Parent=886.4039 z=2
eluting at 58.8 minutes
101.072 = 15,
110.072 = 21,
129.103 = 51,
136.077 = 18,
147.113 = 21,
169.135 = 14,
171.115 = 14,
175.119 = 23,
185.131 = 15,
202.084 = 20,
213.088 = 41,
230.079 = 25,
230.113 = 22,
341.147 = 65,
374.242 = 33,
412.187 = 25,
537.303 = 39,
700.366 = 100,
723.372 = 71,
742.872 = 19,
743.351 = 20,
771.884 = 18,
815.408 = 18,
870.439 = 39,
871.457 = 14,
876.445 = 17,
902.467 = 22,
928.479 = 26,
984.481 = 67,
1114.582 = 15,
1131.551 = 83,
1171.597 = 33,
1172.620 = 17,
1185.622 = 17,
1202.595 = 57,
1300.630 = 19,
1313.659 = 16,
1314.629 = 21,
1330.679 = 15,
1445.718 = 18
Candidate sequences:
#1 NDPDQAFNFGEYGGLK: near certain
Modifications: none; Molecular formula: C79H110N20O27; Theoretical neutral mass: 1770.7849 Da; Matched intensity: 52%; Bonds covered: 9 of 15; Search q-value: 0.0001; Measured neutral mass: 1770.793 Da; Residues the ladder does not order: N1-D2, P3-Q5, G10-E11, G13-L15
Ions assigned:
101.072 = 15 immonium Q,
110.072 = 21 none,
129.103 = 51 y1-H2O,
136.077 = 18 immonium Y,
147.113 = 21 y1,
169.135 = 14 none,
171.115 = 14 none,
175.119 = 23 none,
185.131 = 15 none,
202.084 = 20 a2,
213.088 = 41 none,
230.079 = 25 b2,
230.113 = 22 none,
341.147 = 65 int(PDQ),
374.242 = 33 y4,
412.187 = 25 int(PDQA),
537.303 = 39 y5,
700.366 = 100 none,
723.372 = 71 y7,
742.872 = 19 none,
743.351 = 20 none,
771.884 = 18 none,
815.408 = 18 none,
870.439 = 39 y8,
871.457 = 14 none,
876.445 = 17 none,
902.467 = 22 none,
928.479 = 26 none,
984.481 = 67 y9,
1114.582 = 15 none,
1131.551 = 83 y10,
1171.597 = 33 none,
1172.620 = 17 none,
1185.622 = 17 none,
1202.595 = 57 y11,
1300.630 = 19 none,
1313.659 = 16 none,
1314.629 = 21 none,
1330.679 = 15 none,
1445.718 = 18 none

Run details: The sample material stems from Saccharomyces cerevisiae. Recorded for this sample: material: mitochondria; genotype: fmp40 deletion; method: Orbitrap Exploris 480, DDA positive mode. The proteins underwent trypsin digestion. Fragmentation type: HCD.